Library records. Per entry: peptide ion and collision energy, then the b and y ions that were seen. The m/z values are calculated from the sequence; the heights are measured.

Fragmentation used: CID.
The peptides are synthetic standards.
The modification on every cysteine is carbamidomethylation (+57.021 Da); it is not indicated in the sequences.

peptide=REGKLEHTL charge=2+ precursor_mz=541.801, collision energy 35
<peaks>
233.1496: 4.0 (y2)
286.1510: 2.0 (b2)
370.2085: 11.0 (y3)
425.7301: 100.0 (b7^2+)
463.7507: 19.0 (y8^2+)
471.2674: 7.0 (b4)
476.2540: 83.0 (b8^2+)
499.2511: 4.0 (y4)
584.3515: 6.0 (b5)
612.3351: 4.0 (y5)
713.3940: 19.0 (b6)
850.4530: 13.0 (b7)
</peaks>

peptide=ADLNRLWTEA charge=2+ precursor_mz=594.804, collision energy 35
<peaks>
187.0713: 1.0 (b2)
219.0975: 6.0 (y2)
300.1554: 3.0 (b3)
320.1452: 28.0 (y3)
414.1983: 2.0 (b4)
435.2350: 4.0 (b7^2+)
445.2299: 2.0 (y7^2+)
485.7589: 14.0 (b8^2+)
501.7720: 11.0 (y8^2+)
506.2245: 29.0 (y4)
550.2802: 64.0 (b9^2+)
559.2855: 8.0 (y9^2+)
570.2994: 15.0 (b5)
619.3086: 7.0 (y5)
683.3835: 45.0 (b6)
775.4097: 5.0 (y6)
869.4628: 100.0 (b7)
889.4526: 6.0 (y7)
970.5105: 35.0 (b8)
1002.5367: 2.0 (y8)
</peaks>

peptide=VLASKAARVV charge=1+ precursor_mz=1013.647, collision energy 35
<peaks>
371.2289: 3.0 (b4)
444.2929: 4.0 (y4)
499.3239: 6.0 (b5)
515.3300: 4.0 (y5)
570.3610: 12.0 (b6)
641.3981: 11.0 (b7)
643.4250: 5.0 (y6)
730.4570: 5.0 (y7)
797.4992: 84.0 (b8)
801.4941: 4.0 (y8)
896.5676: 32.0 (b9)
914.5782: 100.0 (y9)
</peaks>

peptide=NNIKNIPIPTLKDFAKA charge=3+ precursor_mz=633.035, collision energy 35
<peaks>
218.1499: 3.0 (y2)
229.0931: 7.0 (b2)
340.1923: 2.0 (y6^2+)
342.1772: 12.0 (b3)
349.2032: 3.0 (b6^2+)
396.7343: 2.0 (y7^2+)
397.7296: 27.0 (b7^2+)
436.2554: 14.0 (y4)
447.2582: 3.0 (y8^2+)
454.2716: 8.0 (b8^2+)
470.2722: 3.0 (b4)
495.7846: 99.0 (y9^2+)
502.7980: 3.0 (b9^2+)
551.2824: 12.0 (y5)
552.3266: 7.0 (y10^2+)
553.3218: 5.0 (b10^2+)
584.3151: 13.0 (b5)
600.8530: 26.0 (y11^2+)
609.8639: 30.0 (b11^2+)
657.3950: 5.0 (y12^2+)
673.9114: 2.0 (b12^2+)
679.3774: 16.0 (y6)
697.3992: 46.0 (b6)
714.4165: 19.0 (y13^2+)
731.4248: 28.0 (b13^2+)
778.4639: 40.0 (y14^2+)
792.4614: 9.0 (y7)
794.4519: 7.0 (b7)
804.9590: 12.0 (b14^2+)
835.0060: 17.0 (y15^2+)
840.4776: 36.0 (b15^2+)
892.0275: 4.0 (y16^2+)
893.5091: 11.0 (y8)
904.5251: 7.0 (b16^2+)
907.5359: 66.0 (b8)
990.5618: 100.0 (y9)
1103.6459: 2.0 (y10)
1105.6365: 1.0 (b10)
1200.6987: 4.0 (y11)
</peaks>

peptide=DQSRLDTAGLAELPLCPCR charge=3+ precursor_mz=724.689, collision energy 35
<peaks>
401.6886: 15.0 (y6^2+)
432.2024: 14.0 (y3)
458.2306: 7.0 (y7^2+)
522.7519: 2.0 (y8^2+)
529.2673: 5.0 (b10^2+)
558.2704: 2.0 (y9^2+)
564.7858: 10.0 (b11^2+)
592.2330: 9.0 (y4)
614.8125: 3.0 (y10^2+)
629.3071: 36.0 (b12^2+)
643.3232: 3.0 (y11^2+)
685.8492: 100.0 (b13^2+)
705.3171: 5.0 (y5)
715.3369: 15.0 (b6)
734.3755: 1.0 (b14^2+)
790.9175: 9.0 (b15^2+)
802.3698: 77.0 (y6)
843.4211: 1.0 (y15^2+)
870.9329: 27.0 (b16^2+)
887.4218: 2.0 (b8)
915.4539: 7.0 (y7)
919.4593: 2.0 (b17^2+)
921.4717: 2.0 (y16^2+)
944.4432: 2.0 (b9)
964.9877: 4.0 (y17^2+)
999.4746: 7.0 (b18^2+)
1044.4965: 7.0 (y8)
1057.5272: 4.0 (b10)
1115.5336: 2.0 (y9)
1128.5643: 2.0 (b11)
1257.6069: 5.0 (b12)
1370.6910: 6.0 (b13)
</peaks>

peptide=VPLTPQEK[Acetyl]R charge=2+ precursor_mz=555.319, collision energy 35
<peaks>
197.1284: 6.0 (b2)
310.2125: 7.0 (b3)
345.2245: 12.0 (y2)
350.1928: 15.0 (y5^2+)
400.7167: 5.0 (y6^2+)
411.2602: 24.0 (b4)
457.2587: 2.0 (y7^2+)
474.2671: 3.0 (y3)
505.7851: 100.0 (y8^2+)
602.3256: 2.0 (y4)
636.3715: 1.0 (b6)
699.3784: 100.0 (y5)
765.4141: 7.0 (b7)
800.4261: 38.0 (y6)
913.5101: 22.0 (y7)
935.5197: 1.0 (b8)
1010.5629: 2.0 (y8)
</peaks>

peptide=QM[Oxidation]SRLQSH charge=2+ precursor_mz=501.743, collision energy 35
<peaks>
156.0768: 24.1 (y1)
243.1088: 22.2 (y2)
276.1013: 3.7 (b2)
316.6629: 1.9 (b5^2+)
371.1674: 3.7 (y3)
424.2082: 29.6 (b7^2+)
437.7136: 11.1 (y7^2+)
484.2514: 100.0 (y4)
519.2344: 3.7 (b4)
632.3185: 3.7 (b5)
640.3525: 5.6 (y5)
727.3846: 9.3 (y6)
760.3770: 24.1 (b6)
847.4091: 24.1 (b7)
</peaks>